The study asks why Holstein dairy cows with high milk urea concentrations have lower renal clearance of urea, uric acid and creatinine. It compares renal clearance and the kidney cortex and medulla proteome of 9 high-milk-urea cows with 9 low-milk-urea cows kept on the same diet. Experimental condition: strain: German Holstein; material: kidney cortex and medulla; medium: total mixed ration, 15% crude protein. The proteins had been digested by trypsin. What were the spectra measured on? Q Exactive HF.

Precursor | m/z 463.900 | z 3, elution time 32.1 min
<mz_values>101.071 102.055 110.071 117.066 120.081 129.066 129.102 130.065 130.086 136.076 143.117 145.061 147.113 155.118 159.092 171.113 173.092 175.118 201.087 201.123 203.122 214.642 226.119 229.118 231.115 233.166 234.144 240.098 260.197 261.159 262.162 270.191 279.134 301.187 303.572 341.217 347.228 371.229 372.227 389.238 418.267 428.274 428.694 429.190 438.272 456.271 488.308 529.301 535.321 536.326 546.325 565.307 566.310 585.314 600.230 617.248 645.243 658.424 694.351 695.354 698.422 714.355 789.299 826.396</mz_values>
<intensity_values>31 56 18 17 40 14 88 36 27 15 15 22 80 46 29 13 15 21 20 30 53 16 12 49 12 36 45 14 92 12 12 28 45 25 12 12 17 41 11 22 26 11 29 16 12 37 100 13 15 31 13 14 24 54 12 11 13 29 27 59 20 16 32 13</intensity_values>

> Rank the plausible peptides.
SGDKNDDGLVEIK (99%)

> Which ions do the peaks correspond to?
102.055  immonium E
117.066  a2
129.102  y1-H2O
130.086  y1-NH3
145.061  b2
147.113  y1
260.197  y2
371.229  y3-H2O
389.238  y3
488.308  y4
600.230  b6-NH3
617.248  b6
789.299  b8
Likely also present: RLWEEQQAISK/3 at m/z 463.25, with y2 234.144, b2 270.191, y3 347.228, y4 418.267, b3 456.271, y5 546.325, b4 585.314, b5 714.355